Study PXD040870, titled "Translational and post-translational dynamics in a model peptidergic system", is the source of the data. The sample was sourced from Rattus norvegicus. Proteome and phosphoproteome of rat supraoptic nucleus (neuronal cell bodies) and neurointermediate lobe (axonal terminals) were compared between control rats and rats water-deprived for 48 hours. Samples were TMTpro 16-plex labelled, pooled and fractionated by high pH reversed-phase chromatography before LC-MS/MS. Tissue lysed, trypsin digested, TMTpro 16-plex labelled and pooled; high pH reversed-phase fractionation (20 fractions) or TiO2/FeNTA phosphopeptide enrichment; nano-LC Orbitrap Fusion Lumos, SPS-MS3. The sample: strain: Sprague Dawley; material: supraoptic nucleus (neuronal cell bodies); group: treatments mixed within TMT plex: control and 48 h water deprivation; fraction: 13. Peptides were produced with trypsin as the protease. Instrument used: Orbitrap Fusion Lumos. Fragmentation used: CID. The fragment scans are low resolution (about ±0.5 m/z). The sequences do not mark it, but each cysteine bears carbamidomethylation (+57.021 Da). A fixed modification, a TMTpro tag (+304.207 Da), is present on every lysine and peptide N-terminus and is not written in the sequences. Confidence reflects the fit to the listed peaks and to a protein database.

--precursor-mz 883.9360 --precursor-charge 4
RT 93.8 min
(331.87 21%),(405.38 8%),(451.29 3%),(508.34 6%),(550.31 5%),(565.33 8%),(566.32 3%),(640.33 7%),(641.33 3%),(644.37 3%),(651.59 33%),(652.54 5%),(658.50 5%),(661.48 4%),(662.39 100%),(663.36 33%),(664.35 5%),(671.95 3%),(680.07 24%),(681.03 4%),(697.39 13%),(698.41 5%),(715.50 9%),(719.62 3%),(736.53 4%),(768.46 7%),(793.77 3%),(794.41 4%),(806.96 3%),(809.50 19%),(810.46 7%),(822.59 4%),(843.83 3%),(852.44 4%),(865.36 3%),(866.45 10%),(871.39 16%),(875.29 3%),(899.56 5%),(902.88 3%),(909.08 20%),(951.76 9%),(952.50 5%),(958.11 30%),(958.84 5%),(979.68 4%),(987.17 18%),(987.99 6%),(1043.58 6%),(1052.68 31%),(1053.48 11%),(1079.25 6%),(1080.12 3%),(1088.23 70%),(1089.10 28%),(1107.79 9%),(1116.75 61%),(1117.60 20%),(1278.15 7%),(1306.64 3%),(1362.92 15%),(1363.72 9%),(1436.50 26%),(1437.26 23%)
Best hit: GELEHSQQEEDGEEAMAGPPQGLFPGGK (confident)
Modifications: only the fixed ones
Chemical formula: C139[13C]14H236N36[15N]4O53S
Calculated mass: 3531.7073 Da
Error: +2.1 ppm
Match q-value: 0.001
Neutral mass: 3531.715 Da
Residues whose order the peaks leave open: G1-E9, D11-G12, P19-Q21, G22-L23
Annotation: 451.29 [y1] | 508.34 [y2] | 565.33 [y3] | 662.39 [y4] | 331.87 [y4^2] | 809.50 [y5] | 405.38 [y5^2] | 979.68 [y7] | 651.59 [y10^2] | 680.07 [y11^2] | 671.95 [b9^2] | 736.53 [b10^2] | 822.59 [b12^2] | 951.76 [b14^2] | 987.17 [b15^2] | 1052.68 [b16^2] | 1088.23 [b17^2] | 1116.75 [b18^2] | 1362.92 [b23^2] | 1436.50 [b24^2] | 644.37 [y4-H2O] | 852.44 [b5-H2O] | 1043.58 [b16-H2O^2] | 715.50 [b4-H2O or y12^2] | 1107.79 [y8 or b18-H2O^2] | 566.32 [y3+i] | 663.36 [y4+i] | 810.46 [y5+i]